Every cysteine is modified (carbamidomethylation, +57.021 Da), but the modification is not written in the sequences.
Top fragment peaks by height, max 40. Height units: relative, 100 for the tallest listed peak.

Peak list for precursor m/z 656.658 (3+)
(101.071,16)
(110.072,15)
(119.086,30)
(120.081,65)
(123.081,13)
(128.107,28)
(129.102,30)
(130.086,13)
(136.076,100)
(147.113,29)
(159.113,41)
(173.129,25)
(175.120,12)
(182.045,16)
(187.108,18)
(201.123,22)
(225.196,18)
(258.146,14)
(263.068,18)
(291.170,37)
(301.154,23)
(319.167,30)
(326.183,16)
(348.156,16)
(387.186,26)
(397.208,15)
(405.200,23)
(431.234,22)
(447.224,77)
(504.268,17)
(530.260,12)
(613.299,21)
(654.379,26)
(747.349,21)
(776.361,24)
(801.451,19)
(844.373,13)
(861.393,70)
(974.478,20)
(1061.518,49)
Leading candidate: [+42.0106]-IYQPSYLSINNEVEEK, 99%
Mods: acetylation on the N-terminus; Formula: C88H134N20O31; Calculated monoisotopic mass: 1966.9524 Da; Bond coverage: 9 of 15; Protein: Mitogen-activated protein kinase kinase kinase 5 (MAP3K5, Q99683); Taxon: Homo sapiens; Order not shown by the fragments: I1-Y2, P4-L7, N11-E12
Peaks accounted for: 147.113: y1, 405.200: y3, 504.268: y4, 747.349: y6, 861.393: y7, 974.478: y8, 1061.518: y9, 319.167: b2, 447.224: b3, 129.102: y1-H2O, 130.086: y1-NH3, 258.146: y2-H2O, 387.186: y3-H2O, 844.373: y7-NH3, 301.154: b2-H2O, 613.299: b5-H2O, 776.361: b6-H2O, 128.107: a1, 291.170: a2, 173.129: internal-LS-CO, 201.123: internal-LS, 348.156: internal-PSY, 101.071: Imm-Q, 136.076: Imm-Y

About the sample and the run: Species of origin: Homo sapiens. Experimental condition: tag: HA. Proteolysis: trypsin. The fragments were produced by HCD.